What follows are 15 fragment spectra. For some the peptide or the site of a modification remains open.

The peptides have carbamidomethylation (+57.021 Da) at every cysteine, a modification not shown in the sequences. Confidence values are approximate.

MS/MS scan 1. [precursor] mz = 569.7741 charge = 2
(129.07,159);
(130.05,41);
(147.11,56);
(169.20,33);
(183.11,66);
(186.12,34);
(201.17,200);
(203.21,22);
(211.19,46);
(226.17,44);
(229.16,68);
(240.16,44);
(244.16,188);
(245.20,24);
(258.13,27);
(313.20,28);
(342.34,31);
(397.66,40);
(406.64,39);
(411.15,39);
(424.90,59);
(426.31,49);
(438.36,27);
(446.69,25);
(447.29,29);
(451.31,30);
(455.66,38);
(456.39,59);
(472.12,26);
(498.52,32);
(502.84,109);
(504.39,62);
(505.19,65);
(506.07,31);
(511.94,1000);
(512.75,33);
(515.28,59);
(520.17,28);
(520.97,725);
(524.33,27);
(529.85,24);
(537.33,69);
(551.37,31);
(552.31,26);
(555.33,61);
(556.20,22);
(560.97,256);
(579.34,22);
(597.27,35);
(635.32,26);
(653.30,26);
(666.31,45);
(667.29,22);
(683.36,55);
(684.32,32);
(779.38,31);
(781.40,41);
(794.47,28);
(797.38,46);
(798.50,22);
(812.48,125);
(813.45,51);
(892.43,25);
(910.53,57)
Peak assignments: 520.97 -> parent-H3PO4++; 560.97 -> parent-H2O++; 201.17 -> a2+; 244.16 -> y2+; 129.07 -> y1-H2O+; 812.48 -> y7-H3PO4+; 229.16 -> b2+; 555.33 -> y5-H3PO4+; 910.53 -> y7+; 147.11 -> y1+; 683.36 -> y6-H3PO4+; 813.45 -> y7-H3PO4+ isotope; 426.31 -> y4-H3PO4+; 211.19 -> b2-H2O+; 797.38 -> b7-H3PO4+; 226.17 -> y2-H2O+; 781.40 -> y6+; 411.15 -> y3+; 597.27 -> b5-H2O+; 684.32 -> y6-H3PO4+ isotope; 313.20 -> y3-H3PO4+; 524.33 -> y4+; 653.30 -> y5+; 635.32 -> y5-H2O+; 892.43 -> y7-H2O+; 798.50 -> b7-H3PO4+ isotope; 556.20 -> y5-H3PO4+ isotope
Match: EVEKELS[+79.9663]PK
Est. probability: 99%
Alternatives: none
Explained intensity: 51%
Measured neutral mass: 1137.534 Da
Order not fixed by the main ion series: E1-V2

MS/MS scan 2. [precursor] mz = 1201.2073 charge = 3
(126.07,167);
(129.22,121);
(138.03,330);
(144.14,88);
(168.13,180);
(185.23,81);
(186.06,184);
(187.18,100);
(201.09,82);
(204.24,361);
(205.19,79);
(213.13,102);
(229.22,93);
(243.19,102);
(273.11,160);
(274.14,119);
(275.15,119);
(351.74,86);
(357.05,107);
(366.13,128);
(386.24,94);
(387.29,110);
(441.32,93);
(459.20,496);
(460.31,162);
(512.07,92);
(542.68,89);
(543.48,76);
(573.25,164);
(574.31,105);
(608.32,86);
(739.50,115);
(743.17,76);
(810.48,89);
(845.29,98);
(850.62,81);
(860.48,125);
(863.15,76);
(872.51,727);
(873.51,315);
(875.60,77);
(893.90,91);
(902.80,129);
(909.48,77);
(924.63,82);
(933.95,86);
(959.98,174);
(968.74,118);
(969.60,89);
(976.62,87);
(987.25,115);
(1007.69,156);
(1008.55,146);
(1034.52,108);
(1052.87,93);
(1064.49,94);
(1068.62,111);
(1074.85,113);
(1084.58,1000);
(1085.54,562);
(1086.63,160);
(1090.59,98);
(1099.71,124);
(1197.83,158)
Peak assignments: none made
Match: unassigned
Measured neutral mass: 3600.600 Da

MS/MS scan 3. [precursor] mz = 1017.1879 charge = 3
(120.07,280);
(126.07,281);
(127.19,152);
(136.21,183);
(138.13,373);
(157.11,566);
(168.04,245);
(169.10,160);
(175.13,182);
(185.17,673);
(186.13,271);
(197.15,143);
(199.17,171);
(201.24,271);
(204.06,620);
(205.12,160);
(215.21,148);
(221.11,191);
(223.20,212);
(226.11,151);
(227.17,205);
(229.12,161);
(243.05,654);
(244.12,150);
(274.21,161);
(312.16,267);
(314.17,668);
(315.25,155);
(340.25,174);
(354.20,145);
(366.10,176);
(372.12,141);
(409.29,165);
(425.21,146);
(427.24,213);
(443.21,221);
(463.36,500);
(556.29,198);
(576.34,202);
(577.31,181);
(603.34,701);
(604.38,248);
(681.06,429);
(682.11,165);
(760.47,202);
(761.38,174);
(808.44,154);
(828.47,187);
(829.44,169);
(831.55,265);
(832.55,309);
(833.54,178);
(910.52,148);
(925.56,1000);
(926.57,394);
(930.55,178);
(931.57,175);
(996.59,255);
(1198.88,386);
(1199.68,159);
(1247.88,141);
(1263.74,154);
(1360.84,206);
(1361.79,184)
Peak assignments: 925.56 -> y8+; 603.34 -> y5+; 185.17 -> b2+; 314.17 -> b3+; 157.11 -> a2+ or y1-H2O+; 463.36 -> y8++; 681.06 -> y13++; 926.57 -> y8+ isotope; 1198.88 -> y24-H3PO4++ or y23++; 832.55 -> y24+++; 312.16 -> y2+; 996.59 -> y9+; 604.38 -> y5+ isotope; 427.24 -> b4+; 1360.84 -> y13+ or b27-H2O++; 556.29 -> b5+; 828.47 -> y7+; 175.13 -> y1+; 409.29 -> y3+ or b4-H2O+; 1263.74 -> y12+; 1247.88 -> y24++
Match: ALELEPLELEGSLAGS[+79.9663]PPGLAPPQPPPHR
Est. probability: 90%
Alternatives: ALELEPLELEGS[+79.9663]LAGSPPGLAPPQPPPHR 5%
Explained intensity: 46%
Measured neutral mass: 3048.542 Da
Order not fixed by the main ion series: A1-L2, P6-S16, P18-L20, P23-Q24

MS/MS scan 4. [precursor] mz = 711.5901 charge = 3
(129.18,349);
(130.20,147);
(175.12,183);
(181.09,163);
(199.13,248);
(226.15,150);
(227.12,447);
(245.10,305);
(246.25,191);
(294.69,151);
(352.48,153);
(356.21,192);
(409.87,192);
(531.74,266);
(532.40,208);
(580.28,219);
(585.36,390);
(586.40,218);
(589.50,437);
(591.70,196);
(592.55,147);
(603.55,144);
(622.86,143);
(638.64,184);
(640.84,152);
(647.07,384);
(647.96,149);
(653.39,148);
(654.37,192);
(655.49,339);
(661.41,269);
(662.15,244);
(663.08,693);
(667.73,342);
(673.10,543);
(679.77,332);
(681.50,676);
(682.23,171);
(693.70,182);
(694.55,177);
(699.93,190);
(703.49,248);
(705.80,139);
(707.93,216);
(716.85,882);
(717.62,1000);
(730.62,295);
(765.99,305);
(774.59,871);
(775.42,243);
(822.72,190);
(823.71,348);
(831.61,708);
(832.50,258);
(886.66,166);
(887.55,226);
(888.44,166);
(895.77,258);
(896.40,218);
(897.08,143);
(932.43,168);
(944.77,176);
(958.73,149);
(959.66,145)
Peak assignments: 716.85 -> y12-H3PO4++; 774.59 -> y13-H3PO4++; 831.61 -> y14-H3PO4++; 681.50 -> y11-H3PO4++; 227.12 -> b2-H2O+; 589.50 -> y9++; 647.07 -> y10++; 823.71 -> y13++; 245.10 -> b2+; 765.99 -> y12++; 730.62 -> y11++; 531.74 -> y8++; 703.49 -> y5+; 409.87 -> y6++; 175.12 -> y1+; 944.77 -> y15++; 294.69 -> y4++; 705.80 -> parent-H2O+++
Match: EDENDAS[+79.9663]DDEDDDEKRR
Est. probability: 99%
Alternatives: none
Explained intensity: 39%
Measured neutral mass: 2131.748 Da
Order not fixed by the main ion series: E1-D2, E3-N4, E10-D11, E14-R16

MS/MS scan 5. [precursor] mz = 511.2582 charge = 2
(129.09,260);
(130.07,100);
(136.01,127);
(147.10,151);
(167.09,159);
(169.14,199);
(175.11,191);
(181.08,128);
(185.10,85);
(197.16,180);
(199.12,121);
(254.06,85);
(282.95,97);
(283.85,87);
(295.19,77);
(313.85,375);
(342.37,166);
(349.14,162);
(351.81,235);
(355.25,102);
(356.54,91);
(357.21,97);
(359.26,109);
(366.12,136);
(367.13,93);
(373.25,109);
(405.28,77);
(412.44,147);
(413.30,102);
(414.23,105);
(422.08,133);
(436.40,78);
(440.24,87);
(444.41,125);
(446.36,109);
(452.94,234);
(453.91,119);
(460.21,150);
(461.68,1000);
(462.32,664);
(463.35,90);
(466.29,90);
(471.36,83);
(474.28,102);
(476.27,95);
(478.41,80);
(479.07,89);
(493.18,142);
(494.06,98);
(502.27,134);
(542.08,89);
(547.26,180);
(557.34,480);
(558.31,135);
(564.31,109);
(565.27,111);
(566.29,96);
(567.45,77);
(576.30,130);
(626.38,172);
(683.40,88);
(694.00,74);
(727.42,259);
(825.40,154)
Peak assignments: 462.32 -> parent-H3PO4++; 557.34 -> y5+; 313.85 -> y6-H3PO4++; 727.42 -> y7-H3PO4+; 169.14 -> a2+; 175.11 -> y1+; 197.16 -> b2+; 626.38 -> y6-H3PO4+; 825.40 -> y7+; 460.21 -> y4+; 558.31 -> y5+ isotope; 502.27 -> parent-H2O++; 565.27 -> b6-H3PO4+; 359.26 -> y3+
Match: VPTS[+79.9663]PTAIR
Est. probability: 95%
Alternatives: none
Explained intensity: 33%
Measured neutral mass: 1020.502 Da
Order not fixed by the main ion series: V1-P2, T3-S4, A7-I8

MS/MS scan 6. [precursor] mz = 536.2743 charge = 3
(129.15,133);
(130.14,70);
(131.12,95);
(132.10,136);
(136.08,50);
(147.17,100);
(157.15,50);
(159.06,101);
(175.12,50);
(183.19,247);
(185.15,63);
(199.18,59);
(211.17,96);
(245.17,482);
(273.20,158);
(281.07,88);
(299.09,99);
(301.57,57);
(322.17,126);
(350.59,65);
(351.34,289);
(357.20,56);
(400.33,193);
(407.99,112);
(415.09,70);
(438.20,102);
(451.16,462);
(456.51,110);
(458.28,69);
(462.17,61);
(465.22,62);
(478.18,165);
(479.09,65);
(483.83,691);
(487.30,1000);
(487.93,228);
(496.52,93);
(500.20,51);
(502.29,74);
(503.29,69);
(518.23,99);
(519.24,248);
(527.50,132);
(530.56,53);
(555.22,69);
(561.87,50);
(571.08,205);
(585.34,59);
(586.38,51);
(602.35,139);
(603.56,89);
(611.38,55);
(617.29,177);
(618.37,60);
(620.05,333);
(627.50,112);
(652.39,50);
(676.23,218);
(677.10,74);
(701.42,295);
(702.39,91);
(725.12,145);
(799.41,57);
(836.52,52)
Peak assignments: 483.83 -> y13+++ or y9-H3PO4++; 451.16 -> y13-H3PO4+++ or y12+++; 620.05 -> y11++; 676.23 -> y12++ or y13-H3PO4++; 571.08 -> y11-H3PO4++; 725.12 -> y13++; 129.15 -> y1-H2O+; 527.50 -> y10-H3PO4++; 627.50 -> y12-H3PO4++; 438.20 -> b5-H2O+; 159.06 -> b2+; 147.17 -> y1+; 131.12 -> a2+; 458.28 -> y4+; 357.20 -> y3+
Match: ASPLSSDS[+79.9663]PVKTPIK
Est. probability: 90%
Alternatives: ASPLSS[+79.9663]DSPVKTPIK 5%
Explained intensity: 32%
Measured neutral mass: 1605.801 Da
Order not fixed by the main ion series: A1-S2, P3-L4, S5-K11, P13-I14

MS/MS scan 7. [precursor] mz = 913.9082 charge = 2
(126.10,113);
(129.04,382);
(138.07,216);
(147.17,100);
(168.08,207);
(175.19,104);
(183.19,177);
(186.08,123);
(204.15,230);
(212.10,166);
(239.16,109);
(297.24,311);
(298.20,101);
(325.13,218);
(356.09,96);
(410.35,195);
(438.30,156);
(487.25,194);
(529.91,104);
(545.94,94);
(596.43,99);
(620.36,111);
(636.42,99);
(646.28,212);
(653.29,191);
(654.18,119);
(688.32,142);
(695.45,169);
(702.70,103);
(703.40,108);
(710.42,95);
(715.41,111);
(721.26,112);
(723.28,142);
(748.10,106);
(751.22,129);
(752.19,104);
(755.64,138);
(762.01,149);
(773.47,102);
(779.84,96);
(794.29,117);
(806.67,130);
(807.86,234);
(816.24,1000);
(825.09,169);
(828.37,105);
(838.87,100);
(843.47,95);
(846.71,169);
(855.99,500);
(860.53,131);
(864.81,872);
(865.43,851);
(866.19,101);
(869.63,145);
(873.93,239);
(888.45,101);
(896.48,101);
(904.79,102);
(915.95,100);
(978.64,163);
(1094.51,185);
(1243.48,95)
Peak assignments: 864.81 -> parent-H3PO4++; 129.04 -> y1-H2O+; 297.24 -> a4+; 325.13 -> b4+; 410.35 -> a5+; 1094.51 -> y10+; 695.45 -> y13++; 212.10 -> b3+; 438.30 -> b5+; 723.28 -> y7+; 860.53 -> y8+; 715.41 -> b8-H2O+; 904.79 -> parent-H2O++; 147.17 -> y1+; 636.42 -> y6+; 1243.48 -> y11-H2O+
Match: GGPILGAS[+79.9663]PHHSSSGEEK
Est. probability: 99%
Alternatives: none
Explained intensity: 29%
Measured neutral mass: 1825.802 Da
Order not fixed by the main ion series: G1-P3, G6-S8, P9-H10, S13-E17

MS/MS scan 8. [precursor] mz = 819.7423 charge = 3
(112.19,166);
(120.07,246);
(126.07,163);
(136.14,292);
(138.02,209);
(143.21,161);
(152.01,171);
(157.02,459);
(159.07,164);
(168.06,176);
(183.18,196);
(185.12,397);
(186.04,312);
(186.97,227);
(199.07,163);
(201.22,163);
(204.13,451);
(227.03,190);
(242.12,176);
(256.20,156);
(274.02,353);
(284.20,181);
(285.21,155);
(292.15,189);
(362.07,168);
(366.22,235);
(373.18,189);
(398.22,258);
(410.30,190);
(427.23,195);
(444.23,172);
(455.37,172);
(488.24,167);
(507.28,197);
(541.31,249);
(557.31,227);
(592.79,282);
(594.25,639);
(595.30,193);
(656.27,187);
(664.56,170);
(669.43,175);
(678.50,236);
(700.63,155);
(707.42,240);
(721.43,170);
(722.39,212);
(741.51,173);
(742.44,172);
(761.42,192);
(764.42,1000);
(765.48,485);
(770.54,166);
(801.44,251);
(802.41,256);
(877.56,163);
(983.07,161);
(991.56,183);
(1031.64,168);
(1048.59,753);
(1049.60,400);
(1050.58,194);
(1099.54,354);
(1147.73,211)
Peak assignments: 764.42 -> y8+; 1048.59 -> y11+; 594.25 -> y6+; 765.48 -> y8+ isotope; 157.02 -> a2+; 1049.60 -> y11+ isotope; 185.12 -> b2+; 1099.54 -> b12-H3PO4+ or y22-H2O++; 707.42 -> y7+; 557.31 -> b6+; 1147.73 -> y12+; 507.28 -> y5+; 595.30 -> y6+ isotope; 656.27 -> b13++ or b14-H3PO4++; 991.56 -> y10+; 242.12 -> b3+; 444.23 -> b5+; 877.56 -> y9+
Match: ALGSDLDSSLAS[+79.9663]LVGNLGISGTTTK
Est. probability: 35%
Alternatives: ALGSDLDS[+79.9663]SLASLVGNLGISGTTTK 30%; ALGSDLDSS[+79.9663]LASLVGNLGISGTTTK 30%
Measured neutral mass: 2456.205 Da

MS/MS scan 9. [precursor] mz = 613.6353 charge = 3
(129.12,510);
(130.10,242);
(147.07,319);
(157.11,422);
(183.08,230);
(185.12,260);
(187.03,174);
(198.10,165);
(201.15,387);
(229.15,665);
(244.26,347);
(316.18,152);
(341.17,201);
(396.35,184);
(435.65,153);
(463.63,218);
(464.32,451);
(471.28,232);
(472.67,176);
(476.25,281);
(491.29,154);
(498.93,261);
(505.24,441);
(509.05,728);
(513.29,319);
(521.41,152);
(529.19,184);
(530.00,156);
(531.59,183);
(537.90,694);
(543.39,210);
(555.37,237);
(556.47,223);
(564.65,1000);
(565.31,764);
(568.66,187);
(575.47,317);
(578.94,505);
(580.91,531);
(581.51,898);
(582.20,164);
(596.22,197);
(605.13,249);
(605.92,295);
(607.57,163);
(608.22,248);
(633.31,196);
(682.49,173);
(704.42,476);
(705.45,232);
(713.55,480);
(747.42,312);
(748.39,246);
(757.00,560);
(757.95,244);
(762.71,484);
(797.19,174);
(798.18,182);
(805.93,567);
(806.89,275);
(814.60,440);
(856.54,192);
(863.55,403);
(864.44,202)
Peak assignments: 565.31 -> b15+++; 509.05 -> y9++; 537.90 -> y14+++; 229.15 -> b2+; 805.93 -> y14++; 580.91 -> parent-H3PO4+++; 129.12 -> y1-H2O+; 762.71 -> y13++; 704.42 -> y6+; 863.55 -> y15++; 201.15 -> a2+; 147.07 -> y1+; 476.25 -> y4+; 705.45 -> y6+ isotope; 543.39 -> y10-H3PO4++ or y15-H3PO4+++; 633.31 -> b12-H3PO4++; 568.66 -> b10++ or b11-H3PO4++; 798.18 -> b15-H3PO4++; 682.49 -> b12++; 316.18 -> b3+
Match: LDSPSRS[+79.9663]PSKVEVTEK
Est. probability: 75%
Alternatives: LDSPSRSPS[+79.9663]KVEVTEK 15%; LDSPS[+79.9663]RSPSKVEVTEK 5%
Measured neutral mass: 1837.884 Da

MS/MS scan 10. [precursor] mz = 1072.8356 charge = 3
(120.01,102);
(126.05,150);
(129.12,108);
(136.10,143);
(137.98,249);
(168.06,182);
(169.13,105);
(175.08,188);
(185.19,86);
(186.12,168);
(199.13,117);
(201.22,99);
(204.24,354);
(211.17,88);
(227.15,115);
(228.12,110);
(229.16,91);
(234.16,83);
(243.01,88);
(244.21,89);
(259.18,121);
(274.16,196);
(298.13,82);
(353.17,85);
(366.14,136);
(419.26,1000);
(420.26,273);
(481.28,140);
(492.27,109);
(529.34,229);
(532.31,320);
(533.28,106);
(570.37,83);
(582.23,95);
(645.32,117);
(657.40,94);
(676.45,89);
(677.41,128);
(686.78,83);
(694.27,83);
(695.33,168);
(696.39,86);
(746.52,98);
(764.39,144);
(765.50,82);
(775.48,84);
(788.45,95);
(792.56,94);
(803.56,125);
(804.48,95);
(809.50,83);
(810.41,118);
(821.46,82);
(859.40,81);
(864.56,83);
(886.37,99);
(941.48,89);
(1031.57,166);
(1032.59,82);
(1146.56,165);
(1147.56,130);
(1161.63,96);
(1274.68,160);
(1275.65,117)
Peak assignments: 419.26 -> y3+; 532.31 -> y4+; 420.26 -> y3+ isotope; 175.08 -> y1+; 695.33 -> b7+; 1031.57 -> y9+; 1146.56 -> y10+; 1274.68 -> y11+; 764.39 -> b8-H3PO4+; 481.28 -> b5+; 1147.56 -> y10+ isotope; 677.41 -> b7-H2O+; 803.56 -> y7+; 645.32 -> y5+; 533.28 -> y4+ isotope; 120.01 -> imm. F; 746.52 -> y6+; 1161.63 -> b12-H3PO4+; 582.23 -> b6+; 792.56 -> b15-H2O++; 941.48 -> b9-H2O+; 696.39 -> b7+ isotope; 353.17 -> b4+; 234.16 -> b3-H2O+; 1032.59 -> y9+ isotope; 765.50 -> b8-H3PO4+ isotope
Match: PGPTQTLS[+79.9663]PNGENNNDIIQDNNGTIIPFR
Est. probability: 95%
Alternatives: none
Explained intensity: 49%
Measured neutral mass: 3215.485 Da
Order not fixed by the main ion series: P1-T4, S8-I18, P27-F28

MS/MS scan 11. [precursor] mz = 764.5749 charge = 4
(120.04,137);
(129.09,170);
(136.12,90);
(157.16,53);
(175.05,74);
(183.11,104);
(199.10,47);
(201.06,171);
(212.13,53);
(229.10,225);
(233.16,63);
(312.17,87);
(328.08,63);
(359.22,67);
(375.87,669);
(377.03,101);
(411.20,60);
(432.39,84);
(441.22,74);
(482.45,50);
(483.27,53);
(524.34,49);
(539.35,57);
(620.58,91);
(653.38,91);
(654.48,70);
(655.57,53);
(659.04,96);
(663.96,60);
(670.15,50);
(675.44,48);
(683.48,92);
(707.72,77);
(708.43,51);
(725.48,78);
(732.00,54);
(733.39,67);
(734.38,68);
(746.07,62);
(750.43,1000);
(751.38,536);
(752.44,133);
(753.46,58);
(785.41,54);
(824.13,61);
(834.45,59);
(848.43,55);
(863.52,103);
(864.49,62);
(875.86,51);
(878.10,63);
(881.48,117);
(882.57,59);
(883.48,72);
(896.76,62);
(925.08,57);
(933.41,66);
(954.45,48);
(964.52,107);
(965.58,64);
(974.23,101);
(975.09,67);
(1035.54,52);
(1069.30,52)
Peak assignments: 750.43 -> y6+; 375.87 -> y6++; 229.10 -> b2+; 201.06 -> a2+; 120.04 -> imm. F; 964.52 -> y8+; 863.52 -> y7+; 653.38 -> y5+; 620.58 -> y11++; 136.12 -> imm. Y; 312.17 -> y2+; 432.39 -> y7++; 175.05 -> y1+; 733.39 -> y6-NH3+; 965.58 -> y8+ isotope; 864.49 -> y7+ isotope; 411.20 -> y3+; 539.35 -> y4+; 1035.54 -> y9+
Match: LDPYDS[+79.9663]S[+79.9663]EDDKEYVGFATLPNQVHR
Est. probability: 75%
Alternatives: LDPY[+79.9663]DS[+79.9663]SEDDKEYVGFATLPNQVHR 10%; LDPY[+79.9663]DSS[+79.9663]EDDKEYVGFATLPNQVHR 10%
Measured neutral mass: 3054.270 Da

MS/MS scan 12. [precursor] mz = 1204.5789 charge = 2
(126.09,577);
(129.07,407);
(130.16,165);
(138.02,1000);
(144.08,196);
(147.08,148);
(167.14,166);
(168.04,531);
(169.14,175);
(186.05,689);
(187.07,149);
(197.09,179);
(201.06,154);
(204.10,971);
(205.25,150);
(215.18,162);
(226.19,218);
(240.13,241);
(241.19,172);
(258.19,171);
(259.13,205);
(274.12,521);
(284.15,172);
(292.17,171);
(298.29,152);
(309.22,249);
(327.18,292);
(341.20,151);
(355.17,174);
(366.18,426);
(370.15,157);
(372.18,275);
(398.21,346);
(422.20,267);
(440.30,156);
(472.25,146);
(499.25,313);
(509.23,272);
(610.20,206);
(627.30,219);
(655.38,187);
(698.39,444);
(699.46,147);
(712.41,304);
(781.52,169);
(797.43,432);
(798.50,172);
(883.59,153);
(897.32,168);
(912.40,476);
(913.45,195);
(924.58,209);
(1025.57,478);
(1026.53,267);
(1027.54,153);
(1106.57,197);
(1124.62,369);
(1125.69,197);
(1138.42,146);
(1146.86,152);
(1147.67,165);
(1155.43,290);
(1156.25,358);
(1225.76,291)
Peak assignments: 1025.57 -> y10+; 912.40 -> y9+; 698.39 -> y7+; 797.43 -> y8+; 129.07 -> y1-H2O+; 1124.62 -> y11+; 398.21 -> y4+; 499.25 -> y5+; 712.41 -> b8-H3PO4+; 327.18 -> b4-H3PO4+; 1225.76 -> y12+; 1026.53 -> y10+ isotope; 240.13 -> b3-H2O+; 627.30 -> y6+; 1106.57 -> y11-H2O+; 1125.69 -> y11+ isotope; 913.45 -> y9+ isotope; 655.38 -> b7-H3PO4+; 284.15 -> y2+; 798.50 -> y8+ isotope; 258.19 -> b3+; 897.32 -> b9+; 440.30 -> b5-H3PO4+; 201.06 -> b2+; 341.20 -> y3+; 147.08 -> y1+; 699.46 -> y7+ isotope
Match: SLGS[+79.9663]LSQGSTNATVLDVAQTGGHK
Est. probability: 30%
Alternatives: SLGSLSQGS[+79.9663]TNATVLDVAQTGGHK 25%; SLGSLS[+79.9663]QGSTNATVLDVAQTGGHK 25%; SLGSLSQGST[+79.9663]NATVLDVAQTGGHK 10%
Measured neutral mass: 2407.143 Da

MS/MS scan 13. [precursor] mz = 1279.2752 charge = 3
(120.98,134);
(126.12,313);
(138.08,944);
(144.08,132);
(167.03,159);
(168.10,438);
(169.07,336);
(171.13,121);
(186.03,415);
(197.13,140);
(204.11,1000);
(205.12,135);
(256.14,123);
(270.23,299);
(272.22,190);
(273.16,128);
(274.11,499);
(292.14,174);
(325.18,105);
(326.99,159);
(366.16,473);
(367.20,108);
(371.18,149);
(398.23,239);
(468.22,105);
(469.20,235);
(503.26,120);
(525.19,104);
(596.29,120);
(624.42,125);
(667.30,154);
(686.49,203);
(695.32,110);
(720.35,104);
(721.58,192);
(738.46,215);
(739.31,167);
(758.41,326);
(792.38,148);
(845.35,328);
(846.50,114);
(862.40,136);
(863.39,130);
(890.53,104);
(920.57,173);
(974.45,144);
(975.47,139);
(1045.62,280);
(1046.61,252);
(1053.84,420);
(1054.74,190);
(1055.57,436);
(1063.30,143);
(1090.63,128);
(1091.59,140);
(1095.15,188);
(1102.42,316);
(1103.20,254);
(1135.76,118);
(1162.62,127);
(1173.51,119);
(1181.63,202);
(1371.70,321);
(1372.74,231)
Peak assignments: none made
Match: no reliable match
Measured neutral mass: 3834.804 Da

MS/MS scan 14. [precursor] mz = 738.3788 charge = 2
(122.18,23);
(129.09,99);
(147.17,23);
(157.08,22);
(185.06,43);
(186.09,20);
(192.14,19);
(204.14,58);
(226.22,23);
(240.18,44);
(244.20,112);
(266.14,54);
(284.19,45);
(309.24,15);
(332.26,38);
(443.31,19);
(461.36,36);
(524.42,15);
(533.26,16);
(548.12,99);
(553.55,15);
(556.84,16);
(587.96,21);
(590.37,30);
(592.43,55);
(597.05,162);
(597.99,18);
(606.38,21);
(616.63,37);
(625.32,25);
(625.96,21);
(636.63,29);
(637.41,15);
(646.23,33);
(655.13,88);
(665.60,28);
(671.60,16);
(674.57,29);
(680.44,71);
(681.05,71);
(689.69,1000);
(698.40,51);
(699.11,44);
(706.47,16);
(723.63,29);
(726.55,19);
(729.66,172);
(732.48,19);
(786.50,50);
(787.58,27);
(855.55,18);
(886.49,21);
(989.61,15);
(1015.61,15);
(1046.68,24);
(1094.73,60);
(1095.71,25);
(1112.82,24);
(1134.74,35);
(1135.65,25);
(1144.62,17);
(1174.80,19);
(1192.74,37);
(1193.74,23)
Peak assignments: 689.69 -> parent-H3PO4++; 729.66 -> parent-H2O++; 597.05 -> y10++; 244.20 -> y2+; 548.12 -> y10-H3PO4++; 129.09 -> y1-H2O+; 1094.73 -> y10-H3PO4+; 266.14 -> b3-H2O+; 284.19 -> b3+; 185.06 -> b2+; 1192.74 -> y10+; 1134.74 -> b11-H3PO4+; 590.37 -> y5-NH3+; 1135.65 -> b11-H3PO4+ isotope; 1095.71 -> y10-H3PO4+ isotope; 1046.68 -> y9-NH3+; 226.22 -> y2-H2O+; 147.17 -> y1+; 157.08 -> a2+; 637.41 -> y6-H3PO4+
Match: SPVEEKAKS[+79.9663]PVPK
Est. probability: 80%
Alternatives: S[+79.9663]PVEEKAKSPVPK 5%
Measured neutral mass: 1474.743 Da

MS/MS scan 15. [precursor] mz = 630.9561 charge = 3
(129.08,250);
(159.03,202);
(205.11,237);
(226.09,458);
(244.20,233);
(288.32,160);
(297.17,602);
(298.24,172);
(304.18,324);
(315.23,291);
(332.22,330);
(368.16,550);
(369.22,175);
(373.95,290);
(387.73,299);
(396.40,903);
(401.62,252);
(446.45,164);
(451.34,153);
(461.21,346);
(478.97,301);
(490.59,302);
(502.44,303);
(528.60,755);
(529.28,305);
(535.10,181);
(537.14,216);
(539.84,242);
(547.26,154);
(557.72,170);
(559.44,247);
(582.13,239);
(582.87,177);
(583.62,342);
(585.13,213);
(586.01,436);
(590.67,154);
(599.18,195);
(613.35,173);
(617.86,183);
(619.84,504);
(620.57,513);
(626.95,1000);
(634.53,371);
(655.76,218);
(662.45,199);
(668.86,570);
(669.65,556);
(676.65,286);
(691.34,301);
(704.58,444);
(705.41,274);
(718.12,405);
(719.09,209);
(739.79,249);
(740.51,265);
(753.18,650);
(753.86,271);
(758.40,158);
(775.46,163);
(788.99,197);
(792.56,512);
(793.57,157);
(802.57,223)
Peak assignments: 753.18 -> y14++; 297.17 -> y3-H2O+ or b3-H2O+; 586.01 -> y11++; 718.12 -> y13++; 315.23 -> y3+ or b3+; 129.08 -> y1-H2O+; 739.79 -> b15-H3PO4++ or y15-H3PO4++; 244.20 -> b2+; 788.99 -> b15++ or y15++; 775.46 -> y16-H3PO4++
Match: ENAAAPS[+79.9663]PVRAPAPS[+79.9663]PAK
Est. probability: 99%
Alternatives: none
Explained intensity: 17%
Measured neutral mass: 1889.846 Da
Order not fixed by the main ion series: E1-N2, P6-S7, P8-K18

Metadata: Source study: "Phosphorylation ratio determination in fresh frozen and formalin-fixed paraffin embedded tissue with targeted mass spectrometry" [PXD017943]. Source organism: Homo sapiens. Acquisition instrument: Orbitrap Fusion Lumos. The fragment scans are low resolution (about ±0.5 m/z).